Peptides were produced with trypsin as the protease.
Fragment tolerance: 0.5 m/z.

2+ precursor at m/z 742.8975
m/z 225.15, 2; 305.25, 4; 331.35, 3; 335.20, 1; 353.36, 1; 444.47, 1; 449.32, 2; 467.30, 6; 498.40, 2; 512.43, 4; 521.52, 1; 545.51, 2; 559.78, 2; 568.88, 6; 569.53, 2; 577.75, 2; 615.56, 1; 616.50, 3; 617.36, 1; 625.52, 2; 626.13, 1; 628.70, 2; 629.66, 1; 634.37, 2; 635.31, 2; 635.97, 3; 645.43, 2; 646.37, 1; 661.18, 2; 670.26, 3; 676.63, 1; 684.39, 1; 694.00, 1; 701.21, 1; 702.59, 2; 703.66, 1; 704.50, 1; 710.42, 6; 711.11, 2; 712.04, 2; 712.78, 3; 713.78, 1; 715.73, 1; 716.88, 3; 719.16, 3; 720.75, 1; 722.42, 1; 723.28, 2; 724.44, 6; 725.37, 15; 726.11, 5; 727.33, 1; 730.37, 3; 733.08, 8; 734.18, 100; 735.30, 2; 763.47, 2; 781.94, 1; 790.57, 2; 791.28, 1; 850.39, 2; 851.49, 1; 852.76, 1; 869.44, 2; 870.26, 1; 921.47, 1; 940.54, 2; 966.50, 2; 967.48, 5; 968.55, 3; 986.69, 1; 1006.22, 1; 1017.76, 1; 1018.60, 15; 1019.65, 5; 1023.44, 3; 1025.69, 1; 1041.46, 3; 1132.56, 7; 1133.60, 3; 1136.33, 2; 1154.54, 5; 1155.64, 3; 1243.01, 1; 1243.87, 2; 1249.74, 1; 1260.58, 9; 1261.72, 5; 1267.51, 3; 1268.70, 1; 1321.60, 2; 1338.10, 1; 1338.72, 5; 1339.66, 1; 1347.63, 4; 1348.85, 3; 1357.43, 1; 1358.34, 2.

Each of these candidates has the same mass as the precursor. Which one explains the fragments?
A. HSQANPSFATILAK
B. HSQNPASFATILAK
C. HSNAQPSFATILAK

Option: B; peptide: HSQNPASFATILAK.

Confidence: almost certain, 99%
Fragment annotation:
y3	331.35
y6	616.50
y10	1018.60
y11	1132.56
y12	1260.58
y13	1347.63
b2	225.15
b4	467.30
b10	1041.46
b11	1154.54
b12	1267.51
b13	1338.72
b4-H2O	449.32
b10-H2O	1023.44
prec-H2O^2+	734.18
y6 13C	617.36
y10 13C	1019.65
y11 13C	1133.60
b11 13C	1155.64
y12 13C	1261.72
b12 13C	1268.70
b13 13C	1339.66